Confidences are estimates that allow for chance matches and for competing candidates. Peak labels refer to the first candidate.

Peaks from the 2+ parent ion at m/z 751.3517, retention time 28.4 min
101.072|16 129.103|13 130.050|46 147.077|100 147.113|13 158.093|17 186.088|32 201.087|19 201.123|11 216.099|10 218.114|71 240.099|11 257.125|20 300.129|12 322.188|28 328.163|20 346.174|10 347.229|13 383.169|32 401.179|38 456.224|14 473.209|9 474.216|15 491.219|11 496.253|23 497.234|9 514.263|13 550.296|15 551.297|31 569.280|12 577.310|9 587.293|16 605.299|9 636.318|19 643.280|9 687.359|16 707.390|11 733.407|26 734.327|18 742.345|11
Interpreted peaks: 147.077 y1 +Q, 218.114 y2 +A, 346.174 y3 +Q, 186.088 b2 +NA, 300.129 b3 +N, 401.179 b4 +T, 514.263 b5 +I, 742.345 b7 +NN, 130.050 y1-NH3, 201.087 y2-NH3, 328.163 y3-H2O, 456.224 y4-H2O, 383.169 b4-H2O, 496.253 b5-H2O, 497.234 b5-NH3, 158.093 a2, 216.099 NT internal, 257.125 QQ internal, 101.072 immonium Q
Leading candidate: NANTINNGTQQQAQ 0.99
Error: -1.9 ppm
Intensity explained: 62%
Bonds covered: 8 of 13
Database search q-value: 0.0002
Protein: Probable ATP-dependent RNA helicase DDX6 (DDX6, Q5ZKB9)
Taxon: Gallus gallus
Cleavage: one end was not made by the enzyme

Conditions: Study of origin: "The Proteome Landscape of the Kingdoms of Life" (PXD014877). Sample details: organism: Gallus gallus; fraction: high-pH fraction 7. The digest was prepared with trypsin. Precursors were fragmented using HCD; instrument: Q Exactive.